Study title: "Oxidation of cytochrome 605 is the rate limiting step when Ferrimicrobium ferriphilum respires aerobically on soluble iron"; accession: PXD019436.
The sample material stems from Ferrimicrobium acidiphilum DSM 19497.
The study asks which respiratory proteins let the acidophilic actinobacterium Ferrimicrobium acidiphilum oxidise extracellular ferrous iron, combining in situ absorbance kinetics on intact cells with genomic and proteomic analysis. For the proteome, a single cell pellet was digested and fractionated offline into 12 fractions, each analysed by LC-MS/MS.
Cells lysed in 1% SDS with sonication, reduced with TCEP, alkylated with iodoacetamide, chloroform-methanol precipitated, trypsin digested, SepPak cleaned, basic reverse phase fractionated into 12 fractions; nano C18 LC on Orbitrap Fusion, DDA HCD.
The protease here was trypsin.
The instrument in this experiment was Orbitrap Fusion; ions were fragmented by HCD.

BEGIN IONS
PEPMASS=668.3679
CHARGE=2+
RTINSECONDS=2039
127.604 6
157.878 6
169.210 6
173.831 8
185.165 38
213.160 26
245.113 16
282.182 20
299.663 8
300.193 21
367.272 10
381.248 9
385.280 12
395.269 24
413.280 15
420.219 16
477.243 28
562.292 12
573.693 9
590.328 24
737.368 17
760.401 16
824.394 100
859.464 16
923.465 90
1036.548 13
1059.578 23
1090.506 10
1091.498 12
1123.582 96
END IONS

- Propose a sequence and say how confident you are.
  VLSIVSM(ox)LGSTGR (confident, 99%)

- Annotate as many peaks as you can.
  - 185.165: a2
- 213.160: b2
- 282.182: b3-H2O
- 300.193: b3
- 385.280: a4
- 395.269: b4-H2O
- 413.280: b4
- 420.219: y4
- 477.243: y5
- 562.292: y11^2
- 590.328: y6
- 737.368: y7
- 760.401: y8-CH4SO
- 824.394: y8
- 859.464: y9-CH4SO
- 923.465: y9
- 1036.548: y10
- 1059.578: y11-CH4SO
- 1123.582: y11